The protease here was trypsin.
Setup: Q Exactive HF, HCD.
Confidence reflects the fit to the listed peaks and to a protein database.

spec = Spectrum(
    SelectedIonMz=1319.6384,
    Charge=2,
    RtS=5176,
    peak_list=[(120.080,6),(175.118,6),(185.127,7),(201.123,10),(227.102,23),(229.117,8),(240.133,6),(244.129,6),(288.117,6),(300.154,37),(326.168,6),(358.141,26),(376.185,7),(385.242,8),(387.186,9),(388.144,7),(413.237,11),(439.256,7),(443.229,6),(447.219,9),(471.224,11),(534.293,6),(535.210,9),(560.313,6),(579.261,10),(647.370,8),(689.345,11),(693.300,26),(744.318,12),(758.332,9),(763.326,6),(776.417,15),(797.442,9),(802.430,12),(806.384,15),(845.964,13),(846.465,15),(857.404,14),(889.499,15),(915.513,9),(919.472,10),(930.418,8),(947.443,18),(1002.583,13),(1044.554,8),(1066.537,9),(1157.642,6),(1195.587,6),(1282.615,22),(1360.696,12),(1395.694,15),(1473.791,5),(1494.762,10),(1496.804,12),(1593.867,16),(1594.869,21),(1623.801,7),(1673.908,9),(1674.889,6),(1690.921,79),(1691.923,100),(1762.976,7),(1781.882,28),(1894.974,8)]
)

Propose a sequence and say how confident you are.
VTGEPEMIGTEVISEFLINSEESK (confidence 99%)

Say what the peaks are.
120.08 [F immonium], 201.12 [b2], 240.13 [b3-H2O], 288.12 [internal-TGE], 358.14 [internal-PEM], 387.19 [b4], 471.22 [internal-PEMI], 579.26 [y5], 689.35 [y12-H2O++], 693.30 [y6], 744.32 [b7], 806.38 [y7], 857.40 [b8], 919.47 [y8], 1066.54 [y9], 1195.59 [y10], 1282.62 [y11], 1395.69 [y12], 1494.76 [y13], 1623.80 [y14], 1781.88 [y16], 1894.97 [y17]

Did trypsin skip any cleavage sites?
Count: 0.

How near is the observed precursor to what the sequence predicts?
Calculated m/z 1319.6438 implies an error of -4.1 ppm.